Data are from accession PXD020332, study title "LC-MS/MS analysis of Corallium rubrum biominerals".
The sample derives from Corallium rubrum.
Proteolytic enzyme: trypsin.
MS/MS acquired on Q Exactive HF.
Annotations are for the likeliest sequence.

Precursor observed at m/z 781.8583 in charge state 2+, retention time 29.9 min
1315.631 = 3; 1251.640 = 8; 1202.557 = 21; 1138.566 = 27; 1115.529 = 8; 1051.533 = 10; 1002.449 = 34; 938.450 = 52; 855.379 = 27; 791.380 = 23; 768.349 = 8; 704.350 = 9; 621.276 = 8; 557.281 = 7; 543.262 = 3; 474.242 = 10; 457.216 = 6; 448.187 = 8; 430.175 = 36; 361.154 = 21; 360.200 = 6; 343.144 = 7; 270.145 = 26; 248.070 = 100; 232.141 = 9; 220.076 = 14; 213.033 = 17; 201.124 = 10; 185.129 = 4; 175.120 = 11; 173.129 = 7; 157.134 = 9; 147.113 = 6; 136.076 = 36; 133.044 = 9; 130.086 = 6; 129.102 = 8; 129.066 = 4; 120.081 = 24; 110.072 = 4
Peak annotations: imm F at 120.081, imm C(cam) at 133.044, internal IS-CO at 173.129, y1 at 175.120, internal IS at 201.124, a2 at 220.076, y2 at 232.141, b2 at 248.070, b3-H2O at 343.144, y3 at 360.200, b3 at 361.154, b4-H2O at 430.175, b4 at 448.187, y4-NH3 at 457.216, y4 at 474.242, b5-H2O at 543.262, y5-CH4SO at 557.281, y5 at 621.276, y6-CH4SO at 704.350, y6 at 768.349, y7-CH4SO at 791.380, y7 at 855.379, y8-CH4SO at 938.450, y8 at 1002.449, y9-CH4SO at 1051.533, y9 at 1115.529, y10-CH4SO at 1138.566, y10 at 1202.557
Possible sequences:
  SC(cam)ISIFSFM(ox)NQGR (confidence 0.99)
Error: +0.2 ppm | Bonds covered: 11 of 12 | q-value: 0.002 | Source protein: Scleritin (I1VRM5) | Protein positions: 92-104 | Peptide ends: one end was not made by the enzyme | Residues whose order the peaks leave open: S1-C2